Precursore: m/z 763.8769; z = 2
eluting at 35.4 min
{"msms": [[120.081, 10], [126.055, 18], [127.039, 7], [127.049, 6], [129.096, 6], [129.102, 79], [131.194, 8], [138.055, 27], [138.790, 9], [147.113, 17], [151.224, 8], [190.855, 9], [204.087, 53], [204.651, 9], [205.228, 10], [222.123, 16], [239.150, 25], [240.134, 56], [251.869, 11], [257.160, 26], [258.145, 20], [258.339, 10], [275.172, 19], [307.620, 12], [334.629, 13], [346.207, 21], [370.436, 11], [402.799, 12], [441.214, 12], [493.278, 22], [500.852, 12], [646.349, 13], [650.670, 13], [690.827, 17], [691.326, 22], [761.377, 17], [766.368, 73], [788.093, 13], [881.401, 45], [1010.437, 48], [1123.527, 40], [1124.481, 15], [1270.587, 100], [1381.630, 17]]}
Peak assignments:
147.113	y1
275.172	y2
346.207	y3
493.278	y4
766.368	y7
881.401	y8
1010.437	y9
1123.527	y10
1270.587	y11
257.160	b2
646.349	b5
761.377	b6
690.827	b12 2+
129.102	y1-H2O
258.145	y2-NH3
1381.630	y12-NH3
691.326	y12-NH3 2+
239.150	b2-H2O
240.134	b2-NH3
120.081	imm(F)
Shortlist:
1. KQFIEN(deam)GSEFAQK (99%)
Chemical formula: C68H103N17O23
Matched intensity: 68%
Bond coverage: 9 of 12
Protein match: Extracellular glycoprotein lacritin (LACRT, Q9GZZ8)
Protein positions: 114-126
Species: Homo sapiens

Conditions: Source organism: Homo sapiens. How were the ions fragmented? By HCD.